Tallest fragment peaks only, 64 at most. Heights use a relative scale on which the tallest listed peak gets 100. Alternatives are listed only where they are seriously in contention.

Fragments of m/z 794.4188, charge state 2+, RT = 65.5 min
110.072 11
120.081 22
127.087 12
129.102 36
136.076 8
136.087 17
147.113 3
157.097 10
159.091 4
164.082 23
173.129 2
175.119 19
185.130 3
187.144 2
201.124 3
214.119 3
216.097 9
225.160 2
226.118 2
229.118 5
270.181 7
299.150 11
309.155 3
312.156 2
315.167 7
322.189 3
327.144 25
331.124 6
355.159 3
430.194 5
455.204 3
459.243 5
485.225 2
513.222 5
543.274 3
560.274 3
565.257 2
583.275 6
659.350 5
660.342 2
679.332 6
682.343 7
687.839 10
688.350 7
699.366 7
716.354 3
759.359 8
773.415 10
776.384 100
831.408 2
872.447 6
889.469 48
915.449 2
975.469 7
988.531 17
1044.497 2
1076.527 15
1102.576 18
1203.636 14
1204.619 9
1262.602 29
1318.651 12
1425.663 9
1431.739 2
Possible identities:
1. GVLDTNVLPGYHFR (very strong)
Chemical formula: C73H110N20O20
Precursor error: +1.6 ppm
Matched intensity: 64%
Bond coverage: 11 of 13
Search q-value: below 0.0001
From protein: Uncharacterized protein (DPMN_159604, A0A9D4IQV8)
Taxon: Dreissena polymorpha
Precursor neutral mass: 1586.823 Da
Stretches of unproven order: G1-V2, G10-Y11
Peak identities: 776.384 -> y_6 | 889.469 -> y_7 | 129.102 -> a_2 | 120.081 -> imm. F | 175.119 -> y_1 | 1102.576 -> y_9 | 988.531 -> y_8 | 1203.636 -> y_10 | 1318.651 -> y_11 | 110.072 -> imm. H | 157.097 -> b_2 | 216.097 -> int(TN) | 136.076 -> imm. Y | 759.359 -> y_6-NH3 | 682.343 -> b_7-NH3 | 315.167 -> int(TNV) | 270.181 -> b_3 | 699.366 -> b_7 | 583.275 -> b_6-NH3 | 872.447 -> y_7-NH3 | 679.332 -> y_5 | 331.124 -> int(DTN) | 430.194 -> int(DTNV) | 459.243 -> y_3 | 229.118 -> int(LD) | 322.189 -> y_2 | 201.124 -> int(LD-CO) | 543.274 -> y_9-NH3 2+ | 214.119 -> int(NV) | 455.204 -> int(PGYH) | 1431.739 -> y_12

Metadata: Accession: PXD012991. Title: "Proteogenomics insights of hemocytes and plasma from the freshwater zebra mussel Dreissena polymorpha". Origin (species): Dreissena polymorpha. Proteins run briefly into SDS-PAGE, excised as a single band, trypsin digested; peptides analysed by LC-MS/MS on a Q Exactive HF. Digested with trypsin.